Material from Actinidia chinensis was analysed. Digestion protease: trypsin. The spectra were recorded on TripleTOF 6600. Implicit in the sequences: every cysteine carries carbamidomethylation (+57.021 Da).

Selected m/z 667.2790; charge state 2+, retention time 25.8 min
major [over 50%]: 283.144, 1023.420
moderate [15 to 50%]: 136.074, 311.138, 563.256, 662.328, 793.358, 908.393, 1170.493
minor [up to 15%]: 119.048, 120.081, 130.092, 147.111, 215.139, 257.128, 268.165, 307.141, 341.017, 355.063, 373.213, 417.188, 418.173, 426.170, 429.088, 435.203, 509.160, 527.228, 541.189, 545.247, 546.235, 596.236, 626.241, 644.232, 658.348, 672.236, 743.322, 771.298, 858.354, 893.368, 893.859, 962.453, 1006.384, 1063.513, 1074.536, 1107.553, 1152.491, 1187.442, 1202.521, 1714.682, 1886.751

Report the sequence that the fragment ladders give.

Precursor m/z = 667.2790, charge = 2+, neutral mass = 1332.543 Da.

y series from the C-terminal end, starting value H2O + H+ (19.018):
y1 147.111: +128.093 = K
y2 307.141: +160.030 = C(+57.02)
y3 435.203: +128.062 = Q
y4 563.256: +128.053 = Q
y5 662.328: +99.072 = V
y6 793.358: +131.030 = M
y7 908.393: +115.035 = D
y8 1023.420: +115.027 = D
y9 1170.493: +147.073 = F
What remains between the final y ion and the whole peptide (MH+)? 163.06 = Y

Start at 1.007 (a proton) and follow the b series from the N-terminus:
b2 311.138: +310.131 = a gap that may be F + Y (this step gives no order)
b3 426.170: +115.032 = D
b4 541.189: +115.019 = D
b5 672.236: +131.047 = M
b6 771.298: +99.062 = V
b? 1187.442: +416.144 = an open gap
Interval from the last b ion to the full peptide (MH+ less H2O): 128.10 = K

The matched peptide reads YFDDMVQQCK and has a calculated mass of 1332.548 Da.

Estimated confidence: near certain
What each peak is: 1023.42: y8, 283.14: a2, 662.33: y5, 311.14: b2, 793.36: y6, 1170.49: y9, 563.26: y4, 136.07: imm(Y), 908.39: y7, 435.20: y3, 120.08: imm(F), 672.24: b5, 307.14: y2, 426.17: b3, 545.25: y4-H2O, 546.24: y4-NH3, 541.19: b4, 771.30: b6, 417.19: y3-H2O, 418.17: y3-NH3, 1006.38: y8-NH3, 1187.44: b9, 644.23: a5, 147.11: y1, 1152.49: y9-H2O